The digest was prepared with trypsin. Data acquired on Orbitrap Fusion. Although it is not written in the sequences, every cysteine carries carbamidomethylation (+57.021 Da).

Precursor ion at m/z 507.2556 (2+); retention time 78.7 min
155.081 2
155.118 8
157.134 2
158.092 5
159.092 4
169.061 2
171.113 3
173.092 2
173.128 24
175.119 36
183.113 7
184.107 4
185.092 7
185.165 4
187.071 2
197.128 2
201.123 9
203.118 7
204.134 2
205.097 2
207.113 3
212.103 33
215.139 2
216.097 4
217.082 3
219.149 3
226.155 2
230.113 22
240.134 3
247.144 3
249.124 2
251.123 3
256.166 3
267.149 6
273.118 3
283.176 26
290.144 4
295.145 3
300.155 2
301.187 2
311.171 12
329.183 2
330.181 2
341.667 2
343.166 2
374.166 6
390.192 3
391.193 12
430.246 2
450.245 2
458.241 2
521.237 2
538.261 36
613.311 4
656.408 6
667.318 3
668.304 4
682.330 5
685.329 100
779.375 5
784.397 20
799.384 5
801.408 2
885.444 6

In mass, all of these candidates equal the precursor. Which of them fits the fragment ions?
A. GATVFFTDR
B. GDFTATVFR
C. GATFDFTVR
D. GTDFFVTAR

Option A. Matched fragment ions of the b and y series: 10 for A, 1 for B, 4 for C and 2 for D.

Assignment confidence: almost certain
Peak assignments: AT-H2O internal 155.081 | y1-NH3 158.092 | AT internal 173.092 | TV-CO internal 173.128 | y1 175.119 | TV-H2O internal 183.113 | TV internal 201.123 | b3-H2O 212.103 | TD internal 217.082 | VF-CO internal 219.149 | b3 230.113 | VF internal 247.144 | FT internal 249.124 | FF-CO internal 267.149 | y2-NH3 273.118 | y2 290.144 | FF internal 295.145 | a4 301.187 | b4-H2O 311.171 | b4 329.183 | y5++ 343.166 | y3-NH3 374.166 | y3 391.193 | b5-H2O 458.241 | y4-NH3 521.237 | y4 538.261 | y5-H2O 667.318 | y5-NH3 668.304 | y5 685.329 | y6 784.397 | y7 885.444